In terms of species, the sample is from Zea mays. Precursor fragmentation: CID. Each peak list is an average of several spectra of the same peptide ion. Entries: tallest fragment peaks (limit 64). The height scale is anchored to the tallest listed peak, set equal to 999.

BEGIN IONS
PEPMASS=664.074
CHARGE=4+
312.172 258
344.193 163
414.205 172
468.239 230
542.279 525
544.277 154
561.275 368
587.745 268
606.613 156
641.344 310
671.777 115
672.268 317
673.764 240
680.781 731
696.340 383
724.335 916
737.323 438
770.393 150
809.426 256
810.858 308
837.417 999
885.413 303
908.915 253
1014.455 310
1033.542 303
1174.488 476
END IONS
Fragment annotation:
312.172: y2+ +HR
542.279: y4+ +MV
641.344: y5+ +V
770.393: y6+ +E
885.413: y7+ +D
1014.455: y8+ +E
1174.488: y9+ +C(+57.02)
587.745: y9++
680.781: y10++ +W
737.323: y11++ +L
810.858: y12++ +F
908.915: y14++ +PV
414.205: b3+ +IYH
561.275: b4+ +F
724.335: b5+ +Y
837.417: b6+ +I
1033.542: b8+ +PV
671.777: y10-H2O++
672.268: y10-NH3++
696.340: a5+
809.426: a6+
344.193: PVF internal
Best match: IYHFYIPVFLWC(+57.02)EDEVMVHR, probability 0.99
Modifications: carbamidomethylation on C12
Formula: C127H177N29O30S2
Theoretical neutral mass: 2652.2658 Da
Share of listed intensity explained: 91%
Order not fixed by the main ion series: I1-H3, P7-V8, M17-V18, H19-R20